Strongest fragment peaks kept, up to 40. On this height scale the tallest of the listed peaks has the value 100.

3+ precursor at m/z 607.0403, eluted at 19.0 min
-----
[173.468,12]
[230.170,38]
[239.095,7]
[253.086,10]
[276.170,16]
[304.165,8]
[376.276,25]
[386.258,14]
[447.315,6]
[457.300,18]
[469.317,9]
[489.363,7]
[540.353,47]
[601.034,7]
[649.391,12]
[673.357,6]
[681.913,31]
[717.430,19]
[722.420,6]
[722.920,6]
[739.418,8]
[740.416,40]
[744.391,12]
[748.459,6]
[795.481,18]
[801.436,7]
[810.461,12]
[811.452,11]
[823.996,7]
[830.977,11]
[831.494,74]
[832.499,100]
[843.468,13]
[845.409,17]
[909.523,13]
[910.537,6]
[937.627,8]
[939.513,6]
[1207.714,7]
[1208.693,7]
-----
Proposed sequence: [TMT6plex]-GVAPADAAGFK[TMT6plex]K[TMT6plex]
Confidence: 0.99
Alternatives: none found
PTMs: a TMT 6/10/11-plex tag on the N-terminus, a TMT 6/10/11-plex tag on K11 and a TMT 6/10/11-plex tag on K12; Calculated mass: 1818.0972 Da; Error: +1.0 ppm; Intensity explained: 41%; Cleavages seen: 7 of 11; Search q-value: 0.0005; Protein match: EndoU domain-containing protein (CHLRE_14g631900v5, A8IUR4); Protein's organism: Chlamydomonas reinhardtii; Neutral mass: 1818.099 Da
Labelled peaks:
m/z 230.17: whole tag
m/z 376.28: y1
m/z 386.26: b2
m/z 457.30: b3
m/z 469.32: y4(2+)
m/z 540.35: y6(2+)
m/z 601.03: precursor-18(3+)
m/z 681.91: y9(2+)
m/z 717.43: y10(2+)
m/z 722.42: b11(2+)
m/z 722.92: b11(2+) iso1
m/z 740.42: b6
m/z 811.45: b7
m/z 937.63: y4
m/z 939.51: b9

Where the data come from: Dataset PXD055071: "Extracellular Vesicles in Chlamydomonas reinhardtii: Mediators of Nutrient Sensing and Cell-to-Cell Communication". organism=Chlamydomonas reinhardtii. Experimental condition: material: extracellular vesicles from culture medium. enzyme=trypsin. Instrument: Orbitrap Fusion (fragmentation by HCD).